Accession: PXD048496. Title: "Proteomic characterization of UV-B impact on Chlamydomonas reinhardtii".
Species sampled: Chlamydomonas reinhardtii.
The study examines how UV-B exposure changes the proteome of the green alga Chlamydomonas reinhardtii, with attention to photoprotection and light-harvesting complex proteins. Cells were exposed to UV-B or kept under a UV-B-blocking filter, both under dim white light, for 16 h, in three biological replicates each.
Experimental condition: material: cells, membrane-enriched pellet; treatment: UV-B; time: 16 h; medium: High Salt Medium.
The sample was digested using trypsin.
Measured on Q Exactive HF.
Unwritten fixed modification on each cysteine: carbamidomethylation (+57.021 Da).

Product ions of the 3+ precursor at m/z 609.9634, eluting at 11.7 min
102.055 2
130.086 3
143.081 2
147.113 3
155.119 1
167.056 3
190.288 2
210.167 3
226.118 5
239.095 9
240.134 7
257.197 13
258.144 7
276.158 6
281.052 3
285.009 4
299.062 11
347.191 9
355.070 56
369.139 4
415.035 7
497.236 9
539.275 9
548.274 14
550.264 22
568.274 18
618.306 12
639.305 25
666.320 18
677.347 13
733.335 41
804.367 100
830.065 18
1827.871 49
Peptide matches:
* (-17.03)-QAADKAAQEKADAEAAEK (confidence 99%)
PTMs: cyclisation to pyroglutamate on the N-terminus; Molecular formula: C75H122N22O31; Mass error: +2.0 ppm; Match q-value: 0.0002; From protein: Uncharacterized protein (CHLRE_11g467535v5, A8JF47); Taxon: Chlamydomonas reinhardtii; Residues the ladder does not order: Q1-D4, Q8-K10, A13-A15
Assignments: {"804.367": "y8", "1827.871": "precursor", "733.335": "y7", "639.305": "b7", "550.264": "b6-18", "568.274": "b6", "666.320": "y13^2", "548.274": "b11^2", "618.306": "y6", "347.191": "y3", "497.236": "b5", "539.275": "b11-18^2", "258.144": "y2-18", "276.158": "y2", "226.118": "a3", "369.139": "b4", "147.113": "y1", "130.086": "y1-17", "143.081": "internal AA", "102.055": "imm E"}